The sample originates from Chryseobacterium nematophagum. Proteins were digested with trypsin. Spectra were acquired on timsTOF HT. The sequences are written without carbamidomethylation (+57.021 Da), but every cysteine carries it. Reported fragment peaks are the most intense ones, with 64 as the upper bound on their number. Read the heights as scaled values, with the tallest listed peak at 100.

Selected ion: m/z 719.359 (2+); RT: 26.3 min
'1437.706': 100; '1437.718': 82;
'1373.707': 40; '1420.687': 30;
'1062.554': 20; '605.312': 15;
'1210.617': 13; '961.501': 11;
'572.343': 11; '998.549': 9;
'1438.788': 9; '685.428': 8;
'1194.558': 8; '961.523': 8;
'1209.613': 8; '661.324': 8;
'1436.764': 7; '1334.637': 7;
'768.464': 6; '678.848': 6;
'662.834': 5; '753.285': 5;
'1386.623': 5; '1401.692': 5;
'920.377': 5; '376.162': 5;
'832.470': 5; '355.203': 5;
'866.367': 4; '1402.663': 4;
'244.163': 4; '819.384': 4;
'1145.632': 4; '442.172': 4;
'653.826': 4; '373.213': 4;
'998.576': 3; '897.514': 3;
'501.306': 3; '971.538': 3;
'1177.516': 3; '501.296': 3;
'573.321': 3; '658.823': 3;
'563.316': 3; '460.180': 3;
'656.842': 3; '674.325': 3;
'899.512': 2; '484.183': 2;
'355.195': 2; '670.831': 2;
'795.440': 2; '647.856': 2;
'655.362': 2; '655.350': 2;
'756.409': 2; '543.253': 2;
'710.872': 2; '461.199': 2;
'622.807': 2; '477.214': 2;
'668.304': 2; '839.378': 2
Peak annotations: 1437.706 prec, 1062.554 y9, 605.312 y10^2, 961.501 y8, 572.343 y5, 998.549 y9-CH4SO, 685.428 y6, 1194.558 b10, 1209.613 y10, 768.464 y7-CH4SO, 753.285 b6, 920.377 b8-NH3, 376.162 b3, 832.470 y7, 866.367 b7, 244.163 y2, 1145.632 y10-CH4SO, 653.826 y11-NH3^2, 373.213 y3, 501.306 y4, 1177.516 b10-NH3, 460.180 b4-NH3, 355.195 y3-H2O, 477.214 b4
Candidate peptides:
1. NNFTQ(+0.98)M(+15.99)IAKEPK, almost certain
Modified residues: deamidation on Q5 and oxidation on M6
Protein: Tetratricopeptide repeat protein (D1632_17585, A0A3M7L824)
Species: Chryseobacterium nematophagum
Observed mass: 1436.703 Da
Order not shown by the fragments: P11-K12